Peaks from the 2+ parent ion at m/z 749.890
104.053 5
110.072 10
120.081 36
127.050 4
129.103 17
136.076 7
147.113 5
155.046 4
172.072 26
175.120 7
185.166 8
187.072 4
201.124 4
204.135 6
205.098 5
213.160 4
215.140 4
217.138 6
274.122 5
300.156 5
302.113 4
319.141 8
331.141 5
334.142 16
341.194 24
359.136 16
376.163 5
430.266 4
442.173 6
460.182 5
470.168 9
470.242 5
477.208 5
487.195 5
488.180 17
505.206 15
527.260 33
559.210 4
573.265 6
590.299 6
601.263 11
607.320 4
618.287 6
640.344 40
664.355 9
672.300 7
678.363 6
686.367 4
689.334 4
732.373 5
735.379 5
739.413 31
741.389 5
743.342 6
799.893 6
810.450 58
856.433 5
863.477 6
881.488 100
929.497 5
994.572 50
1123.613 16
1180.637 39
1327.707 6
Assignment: GNFGEIAAVLGEHGK
Estimated confidence: 0.99
Chemical formula: C66H103N19O21
Monoisotopic mass: 1497.7576 Da
Explained intensity: 84%
Bond coverage: 13 of 14
Protein: Hydroxyethylthiazole kinase (thiM, Q6LY53)
Organism: Methanococcus maripaludis
Order taken from the database: G1-N2
Peak assignments: 110.072 immonium H, 120.081 immonium F, 129.103 y1-18, 147.113 y1, 155.046 b2-17, 172.072 b2, 185.166 int. VL-28, 187.072 int. GE, 204.135 y2, 205.098 int. FG, 213.160 int. VL, 300.156 int. GEI, 302.113 b3-17, 319.141 b3, 334.142 int. FGE, 341.194 y3, 359.136 b4-17, 376.163 b4, 470.242 y4, 477.208 a5, 487.195 b5-18, 488.180 b5-17, 505.206 b5, 527.260 y5, 590.299 a6, 601.263 b6-17, 618.287 b6, 640.344 y6, 664.355 y13^2, 672.300 b7-17, 689.334 b7, 739.413 y7, 743.342 b8-17, 810.450 y8, 863.477 y9-18, 881.488 y9, 994.572 y10, 1123.613 y11, 1180.637 y12, 1327.707 y13

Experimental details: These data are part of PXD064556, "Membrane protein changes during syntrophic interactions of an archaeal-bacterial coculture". The study covers Nitratidesulfovibrio vulgaris str. Hildenborough and Methanococcus maripaludis S2. Conditions of this sample: material: whole cells; medium: CCMA medium, anaerobic, 37 °C; time: stationary phase. The sample was digested using trypsin. Instrument: Orbitrap Exploris 480 (fragmentation by HCD).